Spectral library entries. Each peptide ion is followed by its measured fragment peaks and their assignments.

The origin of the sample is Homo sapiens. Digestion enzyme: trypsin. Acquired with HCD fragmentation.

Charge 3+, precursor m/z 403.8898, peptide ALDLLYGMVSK
104.053 80 imm. M
110.072 67
111.118 21
113.071 65
115.076 70
115.087 17
119.050 61
120.081 234
123.081 22
125.060 31
129.018 23
129.103 174 y1-H2O
130.087 75 y1-NH3
136.076 999 imm. Y
139.076 17
143.071 23
147.113 145 y1
157.014 21
157.134 245 a2
159.092 27
161.074 60 int GM-CO
169.086 28
173.129 26
175.120 110
183.113 26
185.081 29
185.129 204 b2
187.108 17 int VS
189.070 94 int GM
199.181 30 int LL-CO
201.124 197 int LD-CO
216.135 60 y2-H2O
221.486 199
223.064 68
227.176 62 int LL
229.118 93 int LD
234.145 331 y2
243.117 25
249.160 27
253.192 18
260.197 17
272.149 24
272.173 28
288.137 27 int GMV
288.204 19
296.105 19
299.062 54
300.156 568 b3
314.209 16
333.214 207 y3
342.204 107 int LDL
352.132 30 int YGM
368.219 30
385.244 106 a4
387.201 73
401.288 19
413.240 170 b4
420.994 50
464.254 30 y4
498.330 51
521.276 369 y5
523.273 19
684.340 151 y6
838.576 18
Match confidence: 99%